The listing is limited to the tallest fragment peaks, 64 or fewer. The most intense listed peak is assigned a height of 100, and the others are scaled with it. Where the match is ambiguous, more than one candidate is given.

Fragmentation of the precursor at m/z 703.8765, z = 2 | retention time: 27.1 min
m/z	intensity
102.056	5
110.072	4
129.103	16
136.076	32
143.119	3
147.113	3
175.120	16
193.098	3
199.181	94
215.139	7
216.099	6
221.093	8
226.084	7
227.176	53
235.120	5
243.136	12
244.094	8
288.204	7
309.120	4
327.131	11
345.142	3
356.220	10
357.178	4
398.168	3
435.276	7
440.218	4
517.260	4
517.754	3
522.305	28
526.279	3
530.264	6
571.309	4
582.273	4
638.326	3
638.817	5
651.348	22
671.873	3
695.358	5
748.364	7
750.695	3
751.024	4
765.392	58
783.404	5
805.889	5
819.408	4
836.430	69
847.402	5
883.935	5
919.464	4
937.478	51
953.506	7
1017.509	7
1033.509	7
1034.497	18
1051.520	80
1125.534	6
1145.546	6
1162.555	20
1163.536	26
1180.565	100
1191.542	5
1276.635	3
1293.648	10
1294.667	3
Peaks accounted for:
175.120: y1
288.204: y2
435.276: y3
522.305: y4
651.348: y5
765.392: y6
836.430: y7
937.478: y8
1051.520: y9
1180.565: y10
1293.648: y11
227.176: b2
356.220: b3
571.309: b5
748.364: y6-NH3
819.408: y7-NH3
919.464: y8-H2O
1033.509: y9-H2O
1034.497: y9-NH3
517.260: y9-H2O 2+
517.754: y9-NH3 2+
1162.555: y10-H2O
1163.536: y10-NH3
582.273: y10-NH3 2+
638.326: y11-H2O 2+
638.817: y11-NH3 2+
199.181: a2
695.358: prec-NH3 2+
215.139: internal LE-CO
216.099: internal NT
226.084: internal EN-H2O
243.136: internal LE
244.094: internal EN
327.131: internal ENT-H2O
345.142: internal ENT
357.178: internal LEN
102.056: immonium E
Peptide: LLENTANESFLR
Match probability: 90%
Mods: none | Calculated mass: 1405.7201 Da | Share of listed intensity explained: 83% | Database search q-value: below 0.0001 | Organism: Nitratidesulfovibrio vulgaris | Order not fixed by the main ion series: none

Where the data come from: Species listed for the study: Nitratidesulfovibrio vulgaris str. Hildenborough and Methanococcus maripaludis S2. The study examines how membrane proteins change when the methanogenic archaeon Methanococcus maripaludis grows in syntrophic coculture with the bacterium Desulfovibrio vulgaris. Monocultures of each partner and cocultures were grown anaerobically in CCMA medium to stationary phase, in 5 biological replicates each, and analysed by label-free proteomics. Sample details: material: whole cells; medium: CCMA medium, anaerobic, 37 °C; time: stationary phase. Enzymatic digestion was performed using trypsin. Setup: Orbitrap Exploris 480, HCD.